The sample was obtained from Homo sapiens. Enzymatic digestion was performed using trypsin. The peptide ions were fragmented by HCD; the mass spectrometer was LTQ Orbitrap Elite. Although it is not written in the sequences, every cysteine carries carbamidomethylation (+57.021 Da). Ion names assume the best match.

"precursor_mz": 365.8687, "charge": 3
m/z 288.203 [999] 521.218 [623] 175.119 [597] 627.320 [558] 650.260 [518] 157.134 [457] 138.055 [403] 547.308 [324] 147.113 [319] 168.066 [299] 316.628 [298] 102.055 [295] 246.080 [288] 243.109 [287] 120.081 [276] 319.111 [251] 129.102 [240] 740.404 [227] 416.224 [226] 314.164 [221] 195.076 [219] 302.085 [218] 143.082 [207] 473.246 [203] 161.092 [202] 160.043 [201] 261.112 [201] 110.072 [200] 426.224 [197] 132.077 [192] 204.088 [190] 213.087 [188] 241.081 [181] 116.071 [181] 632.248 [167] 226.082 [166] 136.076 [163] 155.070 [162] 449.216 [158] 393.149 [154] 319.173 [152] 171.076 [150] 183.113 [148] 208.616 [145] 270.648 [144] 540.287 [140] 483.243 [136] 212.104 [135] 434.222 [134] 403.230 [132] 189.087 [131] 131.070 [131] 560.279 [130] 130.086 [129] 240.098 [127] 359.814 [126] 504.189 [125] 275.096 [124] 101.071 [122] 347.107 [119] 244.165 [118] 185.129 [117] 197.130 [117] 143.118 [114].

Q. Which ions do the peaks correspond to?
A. 101.071 immonium Q; 110.072 immonium H; 175.119 y1+; 270.648 y4++; 288.203 y2+; 314.164 y5++; 403.230 y3+; 426.224 y7-NH3++; 483.243 y8-NH3++; 540.287 y4+; 627.320 y5+; 740.404 y6+

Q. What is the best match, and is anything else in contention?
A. LNQISHDIR
Assignment confidence: near certain

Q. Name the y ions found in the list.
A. y1, y2, y3, y4, y5 and y6.